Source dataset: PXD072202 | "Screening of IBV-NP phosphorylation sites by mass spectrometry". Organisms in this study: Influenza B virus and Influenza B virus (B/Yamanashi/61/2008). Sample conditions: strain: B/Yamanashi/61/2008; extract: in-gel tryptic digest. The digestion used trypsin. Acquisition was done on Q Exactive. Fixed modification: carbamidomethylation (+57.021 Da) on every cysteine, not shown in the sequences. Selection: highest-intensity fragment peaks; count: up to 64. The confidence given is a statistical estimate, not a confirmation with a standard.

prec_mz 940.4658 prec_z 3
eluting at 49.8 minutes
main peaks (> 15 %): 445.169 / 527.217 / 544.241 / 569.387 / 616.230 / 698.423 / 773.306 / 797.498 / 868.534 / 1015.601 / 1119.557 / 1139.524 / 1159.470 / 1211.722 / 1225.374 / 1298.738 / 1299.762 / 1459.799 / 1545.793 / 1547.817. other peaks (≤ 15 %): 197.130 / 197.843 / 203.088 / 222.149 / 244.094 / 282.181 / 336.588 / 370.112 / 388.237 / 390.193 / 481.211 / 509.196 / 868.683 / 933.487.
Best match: SGGNETGGDGGSGQISCSPVFAVERPIAL
Estimated probability: 0.90
PTMs: only the fixed ones
Theoretical neutral mass: 2818.3192 Da
Error: +20.0 ppm
Protein: Nucleoprotein (NP, A0A4P9HHJ7)
Protein positions: 448-476
Residues the ladder does not order: S1-E5, T6-I15, S16-C17, P19-V20, R25-L29
Peak annotations: 569.387 [y5], 698.423 [y6], 797.498 [y7], 868.534 [y8], 1015.601 [y9], 1211.722 [y11], 1298.738 [y12], 1545.793 [y14], 445.169 [b5], 197.130 [int PV], 244.094 [int NE], 282.181 [int PIA]